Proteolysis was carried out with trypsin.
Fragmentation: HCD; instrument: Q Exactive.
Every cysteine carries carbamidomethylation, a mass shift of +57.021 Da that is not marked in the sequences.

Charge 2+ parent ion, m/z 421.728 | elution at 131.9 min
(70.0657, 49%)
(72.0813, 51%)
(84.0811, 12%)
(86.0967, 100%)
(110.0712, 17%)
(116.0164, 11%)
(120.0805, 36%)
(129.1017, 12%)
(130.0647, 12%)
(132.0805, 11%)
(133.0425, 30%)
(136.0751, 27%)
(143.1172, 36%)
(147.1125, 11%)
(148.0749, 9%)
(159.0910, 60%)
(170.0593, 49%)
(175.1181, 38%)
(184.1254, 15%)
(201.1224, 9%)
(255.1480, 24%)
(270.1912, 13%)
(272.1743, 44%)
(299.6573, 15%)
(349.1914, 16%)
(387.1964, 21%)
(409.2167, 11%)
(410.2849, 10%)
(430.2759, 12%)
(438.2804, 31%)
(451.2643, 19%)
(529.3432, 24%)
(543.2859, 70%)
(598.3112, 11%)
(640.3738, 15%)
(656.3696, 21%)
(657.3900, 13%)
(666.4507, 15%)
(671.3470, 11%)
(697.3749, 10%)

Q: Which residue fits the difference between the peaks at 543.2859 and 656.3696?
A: A residue mass of 113.0841, that of leucine or isoleucine (L/I), matches the observed gap of 113.0837.

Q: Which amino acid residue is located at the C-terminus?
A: Arginine, symbol R.

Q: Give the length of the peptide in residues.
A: 7 amino acid residues.

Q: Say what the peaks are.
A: [(70.0657, "immonium P"), (72.0813, "immonium V"), (86.0967, "immonium L/I"), (159.0910, "immonium W"), (175.1181, "y1"), (272.1743, "a2"), (387.1964, "y3"), (543.2859, "y5"), (656.3696, "y6")]

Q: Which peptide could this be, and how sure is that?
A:
1. WLGVPDR: 95%